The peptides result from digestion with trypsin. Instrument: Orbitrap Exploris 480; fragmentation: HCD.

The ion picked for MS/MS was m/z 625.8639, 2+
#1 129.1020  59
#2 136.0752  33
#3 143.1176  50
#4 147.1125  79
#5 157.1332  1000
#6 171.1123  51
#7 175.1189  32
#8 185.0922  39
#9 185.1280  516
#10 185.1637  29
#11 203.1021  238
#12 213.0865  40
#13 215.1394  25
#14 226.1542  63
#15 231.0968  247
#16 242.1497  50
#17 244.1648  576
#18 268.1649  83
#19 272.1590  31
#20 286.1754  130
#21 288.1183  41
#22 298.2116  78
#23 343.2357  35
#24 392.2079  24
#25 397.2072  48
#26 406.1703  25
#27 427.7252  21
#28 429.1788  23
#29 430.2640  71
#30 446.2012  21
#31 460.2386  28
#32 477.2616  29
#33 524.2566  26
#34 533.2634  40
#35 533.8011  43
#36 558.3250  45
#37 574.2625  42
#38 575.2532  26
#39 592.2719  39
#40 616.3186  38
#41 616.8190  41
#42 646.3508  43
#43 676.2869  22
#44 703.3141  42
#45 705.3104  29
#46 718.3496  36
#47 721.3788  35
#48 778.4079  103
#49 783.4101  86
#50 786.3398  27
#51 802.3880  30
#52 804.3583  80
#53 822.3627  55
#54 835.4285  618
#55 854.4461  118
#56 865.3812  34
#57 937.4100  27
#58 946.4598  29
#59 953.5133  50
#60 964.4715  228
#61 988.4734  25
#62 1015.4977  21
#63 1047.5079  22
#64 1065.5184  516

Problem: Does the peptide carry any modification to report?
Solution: No, nothing to report.

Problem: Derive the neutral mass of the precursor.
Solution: It comes to 1249.713 Da, via (m/z − 1.00728) × 2.

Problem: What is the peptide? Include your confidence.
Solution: {"ALLVAHETAAVR": "secure, 99%"}

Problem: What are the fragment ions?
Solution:
- a2+, 157.1332
- b2+, 185.1280
- y8+, 854.4461
- y7+, 783.4101
- b3+, 298.2116
- internal AAV, 242.1497
- y9+, 953.5133
- y6+, 646.3508
- y10++, 533.8011
- y1+, 175.1189
- y9++, 477.2616
- y7++, 392.2079
- y8++, 427.7252
Likely also present: AITEGGYQSVPK (2+), giving y1+ 147.1125, y2+ 244.1648, b3+ 286.1754, y3+ 343.2357, y4+ 430.2640, y5+ 558.3250, y7+ 778.4079, y8+ 835.4285, y9+ 964.4715, y10+ 1065.5184